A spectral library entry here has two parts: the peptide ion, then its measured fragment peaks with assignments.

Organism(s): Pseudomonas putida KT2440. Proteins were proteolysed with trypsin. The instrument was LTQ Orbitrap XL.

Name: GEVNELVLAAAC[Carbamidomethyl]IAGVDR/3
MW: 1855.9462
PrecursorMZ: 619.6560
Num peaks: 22
133.043 11 immonium C(cam)
159.076 7 a2
175.119 24 y1
185.129 2 internal LA
187.071 19 b2
244.091 2 internal NE
246.126 8
290.145 4 y2
357.176 9 internal NEL
446.235 64 y4
456.245 7 internal VNEL
517.272 100 y5
630.357 39 y6
642.312 4 b6
741.371 5 b7
790.384 43 y7
854.463 4 b8
861.422 28 y8
925.492 4 b9
932.461 17 y9
1003.491 13 y10
1116.573 5 y11
Assignment confidence: confident, 99%